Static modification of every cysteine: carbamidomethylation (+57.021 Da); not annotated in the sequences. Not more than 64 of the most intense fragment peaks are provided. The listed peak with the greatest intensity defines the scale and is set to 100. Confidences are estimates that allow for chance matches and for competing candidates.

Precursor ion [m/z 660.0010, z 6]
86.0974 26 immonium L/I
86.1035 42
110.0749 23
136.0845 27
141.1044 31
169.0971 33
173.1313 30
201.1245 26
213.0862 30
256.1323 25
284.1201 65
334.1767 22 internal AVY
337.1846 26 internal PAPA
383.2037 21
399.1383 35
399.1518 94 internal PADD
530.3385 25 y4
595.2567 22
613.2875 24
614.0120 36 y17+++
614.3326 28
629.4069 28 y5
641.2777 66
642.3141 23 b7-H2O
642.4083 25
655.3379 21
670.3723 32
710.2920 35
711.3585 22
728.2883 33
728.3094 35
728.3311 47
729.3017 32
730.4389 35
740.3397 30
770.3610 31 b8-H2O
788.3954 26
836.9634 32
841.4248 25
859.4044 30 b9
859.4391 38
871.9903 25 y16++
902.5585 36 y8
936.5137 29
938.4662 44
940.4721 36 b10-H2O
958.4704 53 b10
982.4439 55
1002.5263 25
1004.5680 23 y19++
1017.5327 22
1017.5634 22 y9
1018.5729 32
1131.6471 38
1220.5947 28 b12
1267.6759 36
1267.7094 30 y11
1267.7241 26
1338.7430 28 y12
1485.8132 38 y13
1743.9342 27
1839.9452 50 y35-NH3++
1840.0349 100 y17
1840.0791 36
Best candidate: N(+0.98)GSITSVQAVYVPADDLTDPAPASVFAHLDATTVLNRK
Est. probability: 85%
Alternative assignments: none in contention
Elemental formula: C174H276N46O59
Calculated mass: 3954.0011 Da
Intensity explained: 37%
Bond coverage: 13 of 37
Order not fixed by the main ion series: N1-A9, Y11-V12, P13-D19, P20-A21, A23-V25, H28-L29, A31-T33, L35-K38

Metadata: Protease used: trypsin.